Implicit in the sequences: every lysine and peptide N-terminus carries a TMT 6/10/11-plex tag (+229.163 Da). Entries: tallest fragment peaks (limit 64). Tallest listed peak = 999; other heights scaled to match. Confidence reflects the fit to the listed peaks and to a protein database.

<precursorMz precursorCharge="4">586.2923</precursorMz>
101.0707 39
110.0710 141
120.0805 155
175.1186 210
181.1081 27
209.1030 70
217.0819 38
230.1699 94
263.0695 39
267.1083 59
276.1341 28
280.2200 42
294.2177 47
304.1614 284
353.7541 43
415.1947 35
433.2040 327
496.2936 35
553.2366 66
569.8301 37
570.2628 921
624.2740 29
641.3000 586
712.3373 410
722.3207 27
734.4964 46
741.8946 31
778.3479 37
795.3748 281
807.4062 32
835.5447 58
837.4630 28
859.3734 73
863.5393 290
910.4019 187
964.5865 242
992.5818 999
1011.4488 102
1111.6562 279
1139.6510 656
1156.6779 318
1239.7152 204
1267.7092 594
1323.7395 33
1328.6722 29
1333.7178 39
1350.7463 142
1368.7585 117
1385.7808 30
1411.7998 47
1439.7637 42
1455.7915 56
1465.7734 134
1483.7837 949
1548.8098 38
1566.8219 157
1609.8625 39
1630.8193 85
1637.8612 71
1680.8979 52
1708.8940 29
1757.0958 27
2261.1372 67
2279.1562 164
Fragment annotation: y1 175.1186, y2 304.1614, y3 433.2040, y4 570.2628, y5 641.3000, y6 712.3373, y7 859.3734, b1(2+) 294.2177, b2 734.4964, b3 863.5393, b4 992.5818, b5 1139.6510, b6 1267.7092, b7 1368.7585, b8 1483.7837, b9 1630.8193, y3-18 415.1947, y4-17 553.2366, y5-17 624.2740, y7-64 795.3748, y8-64 910.4019, y9-64 1011.4488, b7-18 1350.7463, b8-18 1465.7734, b9-64 1566.8219, b9-17(2+) 807.4062, b10-64 1637.8612, b11-64 1708.8940, a3 835.5447, a4 964.5865, a5 1111.6562, a6 1239.7152, a8 1455.7915, internal-AH-28 181.1081, internal-AH 209.1030, internal-TD 217.0819, internal-DM[Oxidation] 263.0695, internal-HE 267.1083, internal-FQ 276.1341, immonium Q 101.0707, immonium H 110.0710, immonium F 120.0805, cleaved tag 230.1699
Sequences that fit:
1. KFEEFQTDM[Oxidation]AAHEER: 99%
Modifications: oxidation on M9
Calculated monoisotopic mass: 2341.1414 Da
Cleavages seen: 14 of 14
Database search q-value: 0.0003
Observed mass: 2341.140 Da

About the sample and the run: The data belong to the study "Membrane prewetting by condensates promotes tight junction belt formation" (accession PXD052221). The material is from Canis lupus familiaris. Digestion of the proteins employed trypsin. Instrument of acquisition: Orbitrap Fusion Lumos.